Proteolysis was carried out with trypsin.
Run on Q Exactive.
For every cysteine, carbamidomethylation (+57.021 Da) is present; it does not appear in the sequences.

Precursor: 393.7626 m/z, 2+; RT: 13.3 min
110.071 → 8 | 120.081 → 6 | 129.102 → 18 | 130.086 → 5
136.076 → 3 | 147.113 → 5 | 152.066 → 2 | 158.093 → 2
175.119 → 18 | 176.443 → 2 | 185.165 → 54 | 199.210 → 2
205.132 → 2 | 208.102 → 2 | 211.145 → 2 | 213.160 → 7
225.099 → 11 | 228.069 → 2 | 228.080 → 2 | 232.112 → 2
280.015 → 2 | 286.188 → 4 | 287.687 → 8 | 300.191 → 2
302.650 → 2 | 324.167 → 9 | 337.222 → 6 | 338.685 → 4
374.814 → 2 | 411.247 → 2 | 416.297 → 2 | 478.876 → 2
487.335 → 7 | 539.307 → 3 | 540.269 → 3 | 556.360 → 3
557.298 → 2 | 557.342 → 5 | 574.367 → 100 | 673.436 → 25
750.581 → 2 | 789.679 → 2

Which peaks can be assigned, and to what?
y1-NH3 at 158.093; y1 at 175.119; a2 at 185.165; b2 at 213.160; y2-NH3 at 286.188; y5^2+ at 287.687; b3 at 300.191; y6^2+ at 337.222; y3 at 416.297; y4 at 487.335; y5-H2O at 556.360; y5-NH3 at 557.342; y5 at 574.367; y6 at 673.436

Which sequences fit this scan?
  IVSALKR | confident

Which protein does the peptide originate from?
Complement C5 (C5, P01031), residues 1208 to 1214.

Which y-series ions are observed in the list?
y1, y3, y4, y5 and y6.